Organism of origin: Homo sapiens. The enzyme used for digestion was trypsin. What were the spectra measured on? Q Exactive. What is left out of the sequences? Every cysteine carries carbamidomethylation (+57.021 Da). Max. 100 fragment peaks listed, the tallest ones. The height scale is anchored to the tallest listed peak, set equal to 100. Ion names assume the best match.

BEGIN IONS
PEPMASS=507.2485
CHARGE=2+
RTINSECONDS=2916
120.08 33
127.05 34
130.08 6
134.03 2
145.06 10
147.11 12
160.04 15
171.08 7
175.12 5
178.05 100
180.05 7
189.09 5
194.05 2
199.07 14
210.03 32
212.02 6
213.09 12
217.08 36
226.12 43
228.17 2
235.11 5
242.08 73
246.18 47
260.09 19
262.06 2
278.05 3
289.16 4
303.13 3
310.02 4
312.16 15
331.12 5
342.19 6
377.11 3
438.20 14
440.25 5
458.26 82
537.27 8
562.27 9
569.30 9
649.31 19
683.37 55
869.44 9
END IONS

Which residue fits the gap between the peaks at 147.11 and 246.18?
Here the gap is 99.07, a match for valine (V) with its residue mass of 99.07.

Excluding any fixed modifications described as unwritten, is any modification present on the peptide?
Yes. The peptide carries the following: carbamylation on the N-terminus.

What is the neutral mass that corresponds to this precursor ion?
Computed: 1012.482 Da. Method: (m/z − 1.00728) × 2.

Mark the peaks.
130.08 y1-NH3
145.06 b1
147.11 y1
213.09 int(PD)
226.12 int(PQ)
228.17 y2-H2O
242.08 b2-H2O
246.18 y2
260.09 b2
303.13 a3
312.16 int(PDV)
331.12 b3
342.19 y6++
438.20 int(PQPD)
440.25 y4-H2O
458.26 y4
537.27 int(PQPDV)
569.30 y5-NH3
683.37 y6
869.44 y8

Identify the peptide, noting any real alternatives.
1. (carb)-TDAPQPDVK, probability 90%